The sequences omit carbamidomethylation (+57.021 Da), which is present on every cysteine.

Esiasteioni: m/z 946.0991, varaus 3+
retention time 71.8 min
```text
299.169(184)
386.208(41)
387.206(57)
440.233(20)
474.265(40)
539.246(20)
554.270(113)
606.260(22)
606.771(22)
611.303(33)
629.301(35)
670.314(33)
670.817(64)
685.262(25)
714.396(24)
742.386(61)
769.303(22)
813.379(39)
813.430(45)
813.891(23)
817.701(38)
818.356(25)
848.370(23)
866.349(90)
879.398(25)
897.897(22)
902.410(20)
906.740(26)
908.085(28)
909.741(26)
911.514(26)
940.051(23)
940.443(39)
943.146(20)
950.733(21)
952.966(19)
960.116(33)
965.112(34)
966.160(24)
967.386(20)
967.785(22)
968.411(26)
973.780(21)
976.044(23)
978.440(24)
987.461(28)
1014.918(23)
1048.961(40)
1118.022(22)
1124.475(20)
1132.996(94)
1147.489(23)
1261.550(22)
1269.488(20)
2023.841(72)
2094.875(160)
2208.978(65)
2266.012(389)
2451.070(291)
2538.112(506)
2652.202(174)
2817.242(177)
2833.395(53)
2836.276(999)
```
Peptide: NALSWGLANDEYYKPFTPGGCSTCK, 99%
Mods: only the fixed ones; Chemical formula: C125H182N32O40S2; Theoretical neutral mass: 2835.2633 Da; Observed mass: 2835.275 Da; Order not shown by the fragments: A2-L3, N9-D10, E11-Y13, P15-F16, G19-K25
Interpreted peaks:
2836.276	prec
2538.112	y22
2451.070	y21
299.169	b3
2094.875	y18
554.270	b5-H2O
1132.996	y20^2+
866.349	y8
2023.841	y17
742.386	b7
813.430	b8
386.208	b4
813.379	b14^2+
629.301	b6
670.314	y12^2+
611.303	b6-H2O
908.085	y24^3+
714.396	a7
606.260	y11^2+
769.303	y7
897.897	y15^2+
967.386	y9
1124.475	y20-NH3^2+

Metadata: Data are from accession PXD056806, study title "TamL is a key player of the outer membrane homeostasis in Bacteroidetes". The sample was sourced from Flavobacterium johnsoniae. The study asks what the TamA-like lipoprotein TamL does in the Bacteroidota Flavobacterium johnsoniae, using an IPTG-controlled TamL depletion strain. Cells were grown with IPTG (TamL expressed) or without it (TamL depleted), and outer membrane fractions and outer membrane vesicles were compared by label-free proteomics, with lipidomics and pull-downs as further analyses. Outer membrane or OMV proteins digested by FASP with trypsin; nanoLC (C18 Aurora 25 cm, 60 min gradient) on timsTOF Pro with DDA-PASEF. Experimental condition: medium: CYE medium. Digest: trypsin. Recorded on timsTOF Pro.